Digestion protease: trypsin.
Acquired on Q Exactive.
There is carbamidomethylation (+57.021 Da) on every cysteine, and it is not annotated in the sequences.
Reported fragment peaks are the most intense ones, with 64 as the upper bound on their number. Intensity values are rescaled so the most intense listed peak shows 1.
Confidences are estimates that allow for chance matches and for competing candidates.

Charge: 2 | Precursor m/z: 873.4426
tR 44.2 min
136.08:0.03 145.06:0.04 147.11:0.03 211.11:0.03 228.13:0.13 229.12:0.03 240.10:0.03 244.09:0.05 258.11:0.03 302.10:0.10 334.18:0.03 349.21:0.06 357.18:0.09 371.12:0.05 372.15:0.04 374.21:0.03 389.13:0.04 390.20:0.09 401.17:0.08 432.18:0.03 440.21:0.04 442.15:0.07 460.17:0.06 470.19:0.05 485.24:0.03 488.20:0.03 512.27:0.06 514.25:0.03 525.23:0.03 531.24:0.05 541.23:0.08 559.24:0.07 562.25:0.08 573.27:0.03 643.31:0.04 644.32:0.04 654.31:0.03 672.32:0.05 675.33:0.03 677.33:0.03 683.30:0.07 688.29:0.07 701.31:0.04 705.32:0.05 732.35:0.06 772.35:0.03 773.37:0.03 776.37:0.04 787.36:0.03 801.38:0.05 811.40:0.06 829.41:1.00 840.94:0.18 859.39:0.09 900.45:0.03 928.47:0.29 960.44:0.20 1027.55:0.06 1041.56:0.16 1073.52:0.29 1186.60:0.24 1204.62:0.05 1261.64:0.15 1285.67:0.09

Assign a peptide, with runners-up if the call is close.
LNEQGYIVPGLGDAGDK
Assignment confidence: confident
Alternatives: none in contention

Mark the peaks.
m/z 147.11: y1
m/z 390.20: y4
m/z 562.25: y6
m/z 675.33: y7
m/z 732.35: y8
m/z 829.41: y9
m/z 928.47: y10
m/z 1041.56: y11
m/z 1204.62: y12
m/z 1261.64: y13
m/z 228.13: b2
m/z 357.18: b3
m/z 485.24: b4
m/z 705.32: b6
m/z 488.20: y5-NH3
m/z 811.40: y9-H2O
m/z 1186.60: y12-H2O
m/z 211.11: b2-NH3
m/z 525.23: b5-NH3
m/z 688.29: b6-NH3
m/z 801.38: b7-NH3
m/z 900.45: b8-NH3
m/z 677.33: a6
m/z 240.10: internal EQ-H2O
m/z 244.09: internal NE
m/z 258.11: internal EQ
m/z 334.18: internal GYI
m/z 372.15: internal NEQ
m/z 440.21: internal PGLGD
m/z 136.08: Y immonium

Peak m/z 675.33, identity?
The ion at m/z 675.33 is y7, corresponding to the last 7 residues (LGDAGDK), charge 1+.

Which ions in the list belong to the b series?
b2, b3, b4 and b6.

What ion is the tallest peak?
m/z 829.41, ion y9, the last 9 residues (PGLGDAGDK), charge 1+.

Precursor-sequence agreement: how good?
Taking 873.4389 as the calculated m/z, the error equals +4.3 ppm.